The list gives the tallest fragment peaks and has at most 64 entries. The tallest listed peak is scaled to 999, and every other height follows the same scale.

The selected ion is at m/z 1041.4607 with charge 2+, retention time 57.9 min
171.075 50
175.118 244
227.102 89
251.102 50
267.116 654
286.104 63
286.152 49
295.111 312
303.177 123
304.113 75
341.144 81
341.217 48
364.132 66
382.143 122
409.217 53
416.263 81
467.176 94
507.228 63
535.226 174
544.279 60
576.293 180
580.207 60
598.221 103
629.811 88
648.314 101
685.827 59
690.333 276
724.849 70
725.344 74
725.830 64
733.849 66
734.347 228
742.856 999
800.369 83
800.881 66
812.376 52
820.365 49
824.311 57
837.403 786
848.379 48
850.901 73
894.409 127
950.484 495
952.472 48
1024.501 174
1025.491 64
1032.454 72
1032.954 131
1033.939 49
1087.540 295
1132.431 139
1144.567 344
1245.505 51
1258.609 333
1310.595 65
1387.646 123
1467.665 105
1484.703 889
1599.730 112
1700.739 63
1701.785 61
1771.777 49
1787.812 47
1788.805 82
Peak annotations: 742.856 is y12++, 1484.703 is y12, 837.403 is y6, 267.116 is a2, 950.484 is y7, 1144.567 is y9, 1258.609 is y10, 295.111 is b2, 1087.540 is y8, 690.333 is y5, 175.118 is y1, 734.347 is y12-NH3++, 576.293 is y4, 535.226 is int(PENGH), 1132.431 is b10, 1032.954 is p-NH3++, 894.409 is y15++, 303.177 is y2, 1387.646 is y11, 382.143 is b3, 1599.730 is y13, 1467.665 is y12-NH3, 598.221 is b5, 648.314 is int(PENGHI), 467.176 is int(YSTD), 227.102 is int(PE), 629.811 is y10++, 800.369 is y13++, 1788.805 is y15 isotope, 341.144 is int(PEN), 416.263 is y3, 304.113 is int(STD), 850.901 is y14++, 1032.454 is p-H2O++, 733.849 is y12-H2O++, 364.132 is b3-H2O, 286.104 is int(STD-H2O), 580.207 is b5-H2O, 544.279 is y8++, 824.311 is b7, 251.102 is int(YS), 286.152 is y2-NH3, 1787.812 is y15
Proposed peptide: MYSTDPENGHIFNC[+57.0215]IQR (confident, 99%)
Chemical formula: C88H132N26O29S2
Theoretical neutral mass: 2080.9095 Da
Share of listed intensity explained: 87%
Backbone bonds with an ion: 15 of 16
Species: Homo sapiens

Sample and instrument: The analysed material came from Homo sapiens. Recorded for this sample: material: retinal pigment epithelium, organelle-enriched fraction; clinical group: early AMD (Minnesota Grading System stage 2). Digestion: trypsin. Spectra were acquired on Orbitrap Fusion Lumos.